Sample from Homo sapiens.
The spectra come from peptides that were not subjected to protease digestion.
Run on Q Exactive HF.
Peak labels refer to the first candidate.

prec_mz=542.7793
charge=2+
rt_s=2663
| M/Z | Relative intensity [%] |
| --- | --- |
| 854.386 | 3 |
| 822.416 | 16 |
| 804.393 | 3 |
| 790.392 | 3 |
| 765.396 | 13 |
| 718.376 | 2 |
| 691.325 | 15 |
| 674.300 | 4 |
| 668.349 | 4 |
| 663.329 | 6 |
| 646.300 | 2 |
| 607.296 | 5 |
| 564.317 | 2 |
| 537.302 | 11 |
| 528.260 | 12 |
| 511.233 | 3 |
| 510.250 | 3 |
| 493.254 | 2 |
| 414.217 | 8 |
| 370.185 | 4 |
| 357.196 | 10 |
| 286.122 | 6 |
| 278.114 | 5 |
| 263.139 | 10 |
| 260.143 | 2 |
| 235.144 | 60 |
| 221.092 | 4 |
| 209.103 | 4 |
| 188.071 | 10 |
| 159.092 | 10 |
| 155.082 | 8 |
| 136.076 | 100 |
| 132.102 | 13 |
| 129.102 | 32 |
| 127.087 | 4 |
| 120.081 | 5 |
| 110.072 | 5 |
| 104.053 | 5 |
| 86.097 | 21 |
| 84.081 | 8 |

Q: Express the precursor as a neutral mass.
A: Neutral mass: 1083.544 Da; formula: (m/z − 1.00728) × 2.

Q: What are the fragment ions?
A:
- 132.102: y1
- 537.302: y4
- 668.349: y5
- 765.396: y6
- 822.416: y7
- 263.139: b2
- 790.392: b7
- 235.144: a2
- 127.087: GP-CO internal
- 155.082: GP internal
- 221.092: YG internal
- 260.143: MK internal
- 278.114: NY internal
- 286.122: GPM internal
- 357.196: PMK internal
- 414.217: GPMK internal
- 84.081: immonium K-NH3
- 86.097: immonium L/I
- 104.053: immonium M
- 136.076: immonium Y

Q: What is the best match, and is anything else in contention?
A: VYGPMKNYL
Confidence in the match: 99%